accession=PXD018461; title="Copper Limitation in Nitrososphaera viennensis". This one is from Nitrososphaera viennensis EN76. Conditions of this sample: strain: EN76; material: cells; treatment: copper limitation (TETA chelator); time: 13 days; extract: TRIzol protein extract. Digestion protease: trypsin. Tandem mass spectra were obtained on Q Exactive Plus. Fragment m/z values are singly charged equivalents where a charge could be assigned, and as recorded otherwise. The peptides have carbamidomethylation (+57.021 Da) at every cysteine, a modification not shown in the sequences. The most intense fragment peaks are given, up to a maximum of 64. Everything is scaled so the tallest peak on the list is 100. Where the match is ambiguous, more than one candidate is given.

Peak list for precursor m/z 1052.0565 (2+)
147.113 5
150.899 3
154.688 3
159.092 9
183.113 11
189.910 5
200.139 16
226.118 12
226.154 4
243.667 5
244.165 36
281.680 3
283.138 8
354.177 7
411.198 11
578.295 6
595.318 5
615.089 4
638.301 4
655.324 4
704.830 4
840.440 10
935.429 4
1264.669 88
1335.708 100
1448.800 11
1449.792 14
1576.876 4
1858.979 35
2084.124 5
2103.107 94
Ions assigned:
m/z 147.113: y1
m/z 226.118: int. PQ
m/z 226.154: y2-H2O
m/z 244.165: y2
m/z 283.138: int. GPQ
m/z 354.177: int. PQQ
m/z 411.198: int. GPQQ
m/z 638.301: b6-NH3
m/z 655.324: b6
m/z 840.440: y6
m/z 1264.669: y10
m/z 1335.708: y11
m/z 1448.800: y12
m/z 1449.792: y12 M+1
m/z 1576.876: y13
m/z 1858.979: y16
m/z 2103.107: p
Match: MIGPQQIAPVIDRYYNPK
Certainty: 0.90
Formula: C96H151N25O26S
Calculated mass: 2102.0983 Da
Error: +0.1 ppm
Matched intensity: 84%
Cleavages seen: 8 of 17
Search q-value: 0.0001
Source protein: 5-formaminoimidazole-4-carboxamide-1-(Beta)-D-ribofuranosyl 5'-monophosphate ligase (purP2, A0A060HJW3)
Residues: 1-18
Species: Nitrososphaera viennensis
Observed mass: 2102.098 Da
Order not fixed by the main ion series: M1-I2, G3-Q5, P9-D12, R13-N16